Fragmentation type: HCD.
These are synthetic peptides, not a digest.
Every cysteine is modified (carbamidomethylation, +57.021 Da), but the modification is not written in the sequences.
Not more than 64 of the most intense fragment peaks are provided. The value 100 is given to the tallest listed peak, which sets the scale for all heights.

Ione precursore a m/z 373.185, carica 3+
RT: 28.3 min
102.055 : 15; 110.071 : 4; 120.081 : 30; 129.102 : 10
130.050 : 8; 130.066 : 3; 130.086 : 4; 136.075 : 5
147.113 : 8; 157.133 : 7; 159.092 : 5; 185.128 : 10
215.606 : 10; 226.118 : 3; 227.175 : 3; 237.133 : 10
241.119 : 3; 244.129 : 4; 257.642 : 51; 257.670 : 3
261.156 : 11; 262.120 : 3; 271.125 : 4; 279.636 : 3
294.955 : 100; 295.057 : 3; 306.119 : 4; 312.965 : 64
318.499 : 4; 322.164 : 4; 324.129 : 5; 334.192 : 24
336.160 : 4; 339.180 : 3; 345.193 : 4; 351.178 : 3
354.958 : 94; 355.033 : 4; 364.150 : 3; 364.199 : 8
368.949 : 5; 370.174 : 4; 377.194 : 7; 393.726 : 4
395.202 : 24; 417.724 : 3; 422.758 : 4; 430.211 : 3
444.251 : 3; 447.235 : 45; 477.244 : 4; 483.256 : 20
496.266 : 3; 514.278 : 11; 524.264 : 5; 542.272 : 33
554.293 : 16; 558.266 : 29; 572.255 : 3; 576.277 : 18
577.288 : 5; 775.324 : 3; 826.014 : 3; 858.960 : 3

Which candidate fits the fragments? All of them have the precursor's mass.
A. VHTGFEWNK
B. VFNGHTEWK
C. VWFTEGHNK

The answer is A.

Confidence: 99%
Peak annotations: 447.235 -> y3+; 542.272 -> b5+; 120.081 -> immonium F; 558.266 -> y4-H2O+; 395.202 -> b4+; 576.277 -> y4+; 102.055 -> immonium E; 261.156 -> y2+; 514.278 -> a5+; 129.102 -> y1-H2O+; 237.133 -> b2+; 215.606 -> y3-NH3++; 147.113 -> y1+; 377.194 -> b4-H2O+; 159.092 -> immonium W; 524.264 -> b5-H2O+; 244.129 -> y2-NH3+; 130.086 -> y1-NH3+; 110.071 -> immonium H; 336.160 -> b6++; 279.636 -> y4-H2O++; 430.211 -> y3-NH3+